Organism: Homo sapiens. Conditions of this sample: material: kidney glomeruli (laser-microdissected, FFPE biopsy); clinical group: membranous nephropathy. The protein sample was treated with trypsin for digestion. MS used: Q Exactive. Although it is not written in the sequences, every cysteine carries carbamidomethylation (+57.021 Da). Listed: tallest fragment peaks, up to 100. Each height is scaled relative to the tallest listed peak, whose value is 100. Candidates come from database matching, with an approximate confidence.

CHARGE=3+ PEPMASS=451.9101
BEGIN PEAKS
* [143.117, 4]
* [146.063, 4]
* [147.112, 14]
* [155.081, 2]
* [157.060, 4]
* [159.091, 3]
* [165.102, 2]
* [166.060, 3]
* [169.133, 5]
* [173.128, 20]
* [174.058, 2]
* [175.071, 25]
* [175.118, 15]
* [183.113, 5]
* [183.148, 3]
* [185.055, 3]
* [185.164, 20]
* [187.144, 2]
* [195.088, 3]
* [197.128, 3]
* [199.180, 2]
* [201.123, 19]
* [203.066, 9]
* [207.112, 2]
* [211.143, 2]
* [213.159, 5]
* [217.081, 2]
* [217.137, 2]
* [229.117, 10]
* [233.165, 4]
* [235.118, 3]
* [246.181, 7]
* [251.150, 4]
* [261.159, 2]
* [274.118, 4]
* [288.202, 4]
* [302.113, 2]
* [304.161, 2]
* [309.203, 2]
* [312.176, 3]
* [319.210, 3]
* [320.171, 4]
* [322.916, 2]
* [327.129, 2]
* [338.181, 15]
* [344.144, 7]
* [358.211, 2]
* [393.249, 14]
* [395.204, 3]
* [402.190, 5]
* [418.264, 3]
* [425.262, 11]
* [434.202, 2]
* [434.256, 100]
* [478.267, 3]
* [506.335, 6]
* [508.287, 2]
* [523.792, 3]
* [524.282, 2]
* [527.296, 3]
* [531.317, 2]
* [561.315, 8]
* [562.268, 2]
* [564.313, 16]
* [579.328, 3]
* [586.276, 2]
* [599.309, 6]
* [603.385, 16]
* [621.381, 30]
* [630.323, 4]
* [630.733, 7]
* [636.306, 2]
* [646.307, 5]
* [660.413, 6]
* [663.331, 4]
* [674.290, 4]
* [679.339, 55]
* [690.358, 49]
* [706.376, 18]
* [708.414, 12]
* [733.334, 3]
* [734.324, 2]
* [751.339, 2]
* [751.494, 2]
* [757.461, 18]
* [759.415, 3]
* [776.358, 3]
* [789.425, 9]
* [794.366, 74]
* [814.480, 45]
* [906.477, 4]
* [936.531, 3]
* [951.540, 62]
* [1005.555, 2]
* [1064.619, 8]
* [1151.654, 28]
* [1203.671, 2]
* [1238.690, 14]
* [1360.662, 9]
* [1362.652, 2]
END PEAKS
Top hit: DSSIHGPGPIFVK (0.99)
PTMs: none
Molecular formula: C62H96N16O18
Monoisotopic mass: 1352.7089 Da
Mass error: -0.3 ppm
Share of listed intensity explained: 31%
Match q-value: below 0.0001
Protein: Partitioning defective 3 homolog B (PARD3B, Q8TEW8)
Protein positions: 401-413
Species: Homo sapiens
Neutral mass: 1352.708 Da
Stretches of unproven order: P7-G8
Matched peaks:
147.112 y1
175.071 a2
185.055 b2-H2O
197.128 y3++
203.066 b2
246.181 y2
320.171 internal-SIH-H2O
338.181 internal-SIH
358.211 internal-PIF
393.249 y3
395.204 internal-SIHG
506.335 y4
603.385 y5
751.339 b8
757.461 y7
814.480 y8
951.540 y9
1064.619 y10
1151.654 y11
1238.690 y12